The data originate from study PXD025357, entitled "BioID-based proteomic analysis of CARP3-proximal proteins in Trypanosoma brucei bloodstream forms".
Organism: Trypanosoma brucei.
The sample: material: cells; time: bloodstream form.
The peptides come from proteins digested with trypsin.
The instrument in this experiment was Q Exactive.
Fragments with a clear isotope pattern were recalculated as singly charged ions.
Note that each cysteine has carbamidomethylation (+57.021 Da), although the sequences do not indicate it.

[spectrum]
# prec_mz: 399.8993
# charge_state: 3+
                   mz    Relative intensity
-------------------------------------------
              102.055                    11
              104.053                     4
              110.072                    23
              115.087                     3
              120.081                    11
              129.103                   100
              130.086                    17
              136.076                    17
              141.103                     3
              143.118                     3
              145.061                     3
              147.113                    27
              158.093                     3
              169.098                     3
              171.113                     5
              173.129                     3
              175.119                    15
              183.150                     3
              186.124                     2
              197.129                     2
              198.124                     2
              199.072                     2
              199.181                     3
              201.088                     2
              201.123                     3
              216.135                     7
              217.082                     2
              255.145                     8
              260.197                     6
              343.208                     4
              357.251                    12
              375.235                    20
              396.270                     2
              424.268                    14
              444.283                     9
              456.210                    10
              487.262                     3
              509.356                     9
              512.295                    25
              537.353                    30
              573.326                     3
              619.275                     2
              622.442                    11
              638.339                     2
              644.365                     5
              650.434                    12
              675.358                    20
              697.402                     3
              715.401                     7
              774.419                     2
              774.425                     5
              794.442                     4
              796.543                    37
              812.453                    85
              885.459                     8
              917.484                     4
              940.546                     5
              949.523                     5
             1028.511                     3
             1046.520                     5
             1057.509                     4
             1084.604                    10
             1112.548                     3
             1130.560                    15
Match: IGSKPAAESPLK
Chance of being right: 99%
Next best: none
Molecular formula: C53H92N14O17
Calculated mass: 1196.6765 Da
Mass error: -0.3 ppm
Intensity explained: 46%
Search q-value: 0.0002
From protein: Uncharacterized protein (Tb11.01.6790, Q381S1)
Position in protein: 509-520
Organism: Trypanosoma brucei
Observed mass: 1196.676 Da
Order not fixed by the main ion series: none
Peak annotations:
  147.113 y1
  260.197 y2
  357.251 y3
  444.283 y4
  573.326 y5
  644.365 y6
  715.401 y7
  812.453 y8
  940.546 y9
  1084.604 y11
  171.113 b2
  129.103 y1-H2O
  130.086 y1-NH3
  794.442 y8-H2O
  143.118 a2
  456.210 int. PAAES
  102.055 imm E